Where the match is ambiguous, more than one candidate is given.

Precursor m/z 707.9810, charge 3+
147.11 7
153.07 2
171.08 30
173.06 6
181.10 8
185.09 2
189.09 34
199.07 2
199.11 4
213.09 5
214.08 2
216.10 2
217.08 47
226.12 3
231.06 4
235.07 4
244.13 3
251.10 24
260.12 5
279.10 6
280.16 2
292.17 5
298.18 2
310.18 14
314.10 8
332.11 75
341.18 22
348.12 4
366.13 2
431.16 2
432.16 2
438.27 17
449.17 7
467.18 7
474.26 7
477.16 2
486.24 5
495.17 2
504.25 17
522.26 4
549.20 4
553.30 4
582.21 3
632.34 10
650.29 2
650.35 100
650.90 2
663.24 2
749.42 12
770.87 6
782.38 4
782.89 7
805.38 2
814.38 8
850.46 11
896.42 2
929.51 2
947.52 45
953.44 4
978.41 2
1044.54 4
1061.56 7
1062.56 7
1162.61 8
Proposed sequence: TDDYSGSSM[Oxidation]TNPTVPDKYK [99%]
Calculated mass: 2120.9208 Da
Error: +0.2 ppm
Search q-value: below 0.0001
From protein: Chloramphenicol acetyltransferase (VSAL_II0206, B6EQI7)
Species: Aliivibrio salmonicida
Neutral mass: 2120.921 Da
Residues the ladder does not order: T1-D2, G6-M9
Assignments: 147.11 -> y1+; 310.18 -> y2+; 438.27 -> y3+; 553.30 -> y4+; 650.35 -> y5+; 749.42 -> y6+; 850.46 -> y7+; 947.52 -> y8+; 474.26 -> y8++; 1061.56 -> y9+; 1162.61 -> y10+; 770.87 -> y14++; 814.38 -> y15++; 953.44 -> y17++; 217.08 -> b2+; 332.11 -> b3+; 495.17 -> b4+; 582.21 -> b5+; 292.17 -> y2-H2O+; 632.34 -> y5-H2O+; 929.51 -> y8-H2O+; 1044.54 -> y9-NH3+; 782.38 -> y15-CH4SO++; 805.38 -> y15-H2O++; 199.07 -> b2-H2O+; 314.10 -> b3-H2O+; 477.16 -> b4-H2O+; 189.09 -> a2+; 467.18 -> a4+; 181.10 -> PT-H2O internal; 185.09 -> PD-CO internal; 199.11 -> PT internal; 213.09 -> PD internal; 216.10 -> TN internal; 231.06 -> DD internal; 235.07 -> SM[Oxidation] internal; 244.13 -> DK internal; 251.10 -> YS internal; 279.10 -> DY internal; 280.16 -> PTV-H2O internal; 298.18 -> PTV internal; 341.18 -> PDK internal; 348.12 -> DYS-H2O internal; 366.13 -> DYS internal; 504.25 -> PDKY internal; 782.89 -> y15-CH4SO++ isotope; 1062.56 -> y9+ isotope

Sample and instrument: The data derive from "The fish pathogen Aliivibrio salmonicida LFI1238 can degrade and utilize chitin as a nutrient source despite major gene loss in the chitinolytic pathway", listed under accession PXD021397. In terms of species, the sample is from Aliivibrio salmonicida LFI1238. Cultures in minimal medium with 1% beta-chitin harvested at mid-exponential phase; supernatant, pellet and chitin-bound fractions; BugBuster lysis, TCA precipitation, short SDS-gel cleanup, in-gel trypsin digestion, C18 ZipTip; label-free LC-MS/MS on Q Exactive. Sample details: strain: LFI1238; medium: minimal medium with 1% beta-chitin as sole carbon source; time: mid-exponential phase. Digest: trypsin. Spectra were recorded on Q Exactive using HCD fragmentation.